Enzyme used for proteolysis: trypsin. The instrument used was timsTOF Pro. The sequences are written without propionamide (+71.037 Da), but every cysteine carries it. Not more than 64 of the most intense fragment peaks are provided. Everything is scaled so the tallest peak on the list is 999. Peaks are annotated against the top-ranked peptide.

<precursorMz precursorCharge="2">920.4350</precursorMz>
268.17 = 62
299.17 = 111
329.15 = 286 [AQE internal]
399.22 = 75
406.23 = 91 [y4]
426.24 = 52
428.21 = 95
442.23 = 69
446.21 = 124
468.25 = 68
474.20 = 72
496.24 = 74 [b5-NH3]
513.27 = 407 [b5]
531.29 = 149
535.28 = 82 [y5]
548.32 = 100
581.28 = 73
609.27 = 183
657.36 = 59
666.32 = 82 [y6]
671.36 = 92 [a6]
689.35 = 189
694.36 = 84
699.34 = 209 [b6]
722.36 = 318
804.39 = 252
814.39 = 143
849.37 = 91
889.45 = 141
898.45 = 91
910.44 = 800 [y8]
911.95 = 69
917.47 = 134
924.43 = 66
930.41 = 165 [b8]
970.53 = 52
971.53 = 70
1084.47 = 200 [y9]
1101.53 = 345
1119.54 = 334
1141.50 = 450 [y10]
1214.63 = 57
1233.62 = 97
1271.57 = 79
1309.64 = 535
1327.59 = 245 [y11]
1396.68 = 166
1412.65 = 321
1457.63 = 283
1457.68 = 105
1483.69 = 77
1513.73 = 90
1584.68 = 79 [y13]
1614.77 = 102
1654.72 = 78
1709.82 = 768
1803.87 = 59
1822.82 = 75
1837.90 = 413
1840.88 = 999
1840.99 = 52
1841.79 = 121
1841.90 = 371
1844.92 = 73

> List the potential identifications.
ALAQEWGCPFMETSAK (almost certain, 99%)

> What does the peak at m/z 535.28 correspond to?
The ion at m/z 535.28 is y5, corresponding to the last 5 residues (ETSAK), charge 1+.

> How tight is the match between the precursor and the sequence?
From the calculated m/z, 920.4238, an error of +12.1 ppm follows.

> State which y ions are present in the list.
y4, y5, y6, y8, y9, y10, y11 and y13.